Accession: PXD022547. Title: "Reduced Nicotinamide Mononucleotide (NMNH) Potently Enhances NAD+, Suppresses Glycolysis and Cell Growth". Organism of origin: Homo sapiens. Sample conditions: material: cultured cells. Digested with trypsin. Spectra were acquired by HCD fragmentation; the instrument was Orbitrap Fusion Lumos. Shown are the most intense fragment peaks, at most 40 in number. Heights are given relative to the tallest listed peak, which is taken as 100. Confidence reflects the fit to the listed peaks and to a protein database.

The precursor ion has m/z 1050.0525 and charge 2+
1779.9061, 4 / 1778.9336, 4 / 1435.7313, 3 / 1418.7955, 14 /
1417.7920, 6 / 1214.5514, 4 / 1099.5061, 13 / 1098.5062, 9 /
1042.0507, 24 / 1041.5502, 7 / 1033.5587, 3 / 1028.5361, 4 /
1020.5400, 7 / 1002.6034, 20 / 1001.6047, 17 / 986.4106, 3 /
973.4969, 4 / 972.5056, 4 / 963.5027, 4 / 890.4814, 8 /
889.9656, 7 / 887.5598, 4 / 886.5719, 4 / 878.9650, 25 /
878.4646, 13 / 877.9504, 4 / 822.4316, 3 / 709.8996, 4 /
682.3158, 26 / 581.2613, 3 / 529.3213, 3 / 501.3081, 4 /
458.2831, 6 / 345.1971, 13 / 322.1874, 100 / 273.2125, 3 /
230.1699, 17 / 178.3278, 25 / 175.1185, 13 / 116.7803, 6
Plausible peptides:
1. [TMT6plex]-DLAK[TMT6plex]DITSDTSGDFR [99%]
Formula: C84[13C]8H149N21[15N]2O32
Calculated mass: 2098.0948 Da
Intensity explained: 56%
Protein match: Annexin A1 (ANXA1, P04083)
Species: Homo sapiens
Precursor neutral mass: 2098.090 Da
Order not shown by the fragments: I6-D9, S11-D13
Labelled peaks: 175.12 y1, 230.17 intact tag, 322.19 y2, 345.20 b1, 458.28 b2, 529.32 b3, 581.26 y5, 682.32 y6, 877.95 y14^2, 886.57 b4, 1001.60 b5, 1002.60 b5+i, 1041.55 parent-17^2, 1098.51 y10, 1417.79 b9